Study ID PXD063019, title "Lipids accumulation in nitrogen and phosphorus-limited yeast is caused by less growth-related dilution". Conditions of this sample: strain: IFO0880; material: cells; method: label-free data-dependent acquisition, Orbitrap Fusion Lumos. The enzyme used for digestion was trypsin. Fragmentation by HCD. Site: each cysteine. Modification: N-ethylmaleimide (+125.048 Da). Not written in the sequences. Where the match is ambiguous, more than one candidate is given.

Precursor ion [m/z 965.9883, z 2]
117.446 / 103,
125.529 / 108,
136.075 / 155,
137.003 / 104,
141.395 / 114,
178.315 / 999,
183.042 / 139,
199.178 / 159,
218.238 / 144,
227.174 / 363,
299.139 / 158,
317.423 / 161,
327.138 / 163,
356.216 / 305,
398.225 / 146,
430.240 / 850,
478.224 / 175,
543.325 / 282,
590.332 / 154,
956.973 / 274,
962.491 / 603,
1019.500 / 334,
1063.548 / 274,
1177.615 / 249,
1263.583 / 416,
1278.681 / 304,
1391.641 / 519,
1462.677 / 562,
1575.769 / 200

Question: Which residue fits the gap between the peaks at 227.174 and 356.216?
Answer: It works out to 129.042, which fits glutamate (E) (residue mass 129.043).

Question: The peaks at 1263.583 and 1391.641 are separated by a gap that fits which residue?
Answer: The residue matching the gap of 128.058 is glutamine (Q), residue mass 128.059.

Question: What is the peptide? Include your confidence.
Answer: LLEIAQDEEEAFLPSAR
Certainty: confident

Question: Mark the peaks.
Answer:
430.240 → y4
543.325 → y5
1263.583 → y11
1391.641 → y12
1462.677 → y13
1575.769 → y14
227.174 → b2
356.216 → b3
199.178 → a2
956.973 → precursor-H2O^2+

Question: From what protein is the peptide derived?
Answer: RHTO0S05e04566g1_1 (RHTO0S_05e04566g, A0A061ATP4, Rhodotorula toruloides), residues 735 to 751 (not unique: other genes encoding it, 1).

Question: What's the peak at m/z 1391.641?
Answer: The ion y12 accounts for m/z 1391.641: the last 12 residues (QDEEEAFLPSAR), charge 1+.

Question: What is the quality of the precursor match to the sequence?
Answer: The calculated m/z comes out at 965.9915, for an error of -3.3 ppm.

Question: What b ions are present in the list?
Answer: b2 and b3.